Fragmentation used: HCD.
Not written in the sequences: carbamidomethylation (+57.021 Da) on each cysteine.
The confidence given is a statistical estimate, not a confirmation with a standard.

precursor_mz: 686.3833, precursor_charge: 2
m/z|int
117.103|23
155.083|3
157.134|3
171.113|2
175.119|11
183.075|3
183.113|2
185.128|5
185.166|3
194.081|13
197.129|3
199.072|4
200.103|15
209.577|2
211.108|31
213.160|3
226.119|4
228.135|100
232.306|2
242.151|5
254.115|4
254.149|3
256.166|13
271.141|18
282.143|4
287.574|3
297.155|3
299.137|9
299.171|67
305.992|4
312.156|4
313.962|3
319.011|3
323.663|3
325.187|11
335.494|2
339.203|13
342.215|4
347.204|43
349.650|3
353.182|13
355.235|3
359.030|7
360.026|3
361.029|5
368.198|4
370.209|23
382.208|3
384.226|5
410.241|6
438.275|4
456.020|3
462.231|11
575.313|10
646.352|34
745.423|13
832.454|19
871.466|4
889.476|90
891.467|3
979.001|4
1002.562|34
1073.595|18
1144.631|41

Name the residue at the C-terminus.
Arginine (R)

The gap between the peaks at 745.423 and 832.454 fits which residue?
The spacing comes out at 87.031. That corresponds to serine (S), residue mass 87.032.

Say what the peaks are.
y1 175.119, y3 347.204, y4 462.231, y5 575.313, y6 646.352, y7 745.423, y8 832.454, y9 889.476, y10 1002.562, y11 1073.595, y12 1144.631, b2 228.135, b3 299.171, b4 370.209, y9-H2O 871.466, b2-NH3 211.108, b3-NH3 282.143, b4-NH3 353.182, a4 342.215, internal-AI-CO 157.134, internal-IG 171.113, internal-AI 185.128, internal-QA 200.103, internal-AIG 242.151, internal-AAI 256.166, internal-QAA 271.141, internal-QAAI 384.226

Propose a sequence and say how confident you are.
VQAAIGSVALDTAR, very high, 99%

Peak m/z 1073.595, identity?
Identity of m/z 1073.595: y11 - the last 11 residues (AIGSVALDTAR), charge 1+.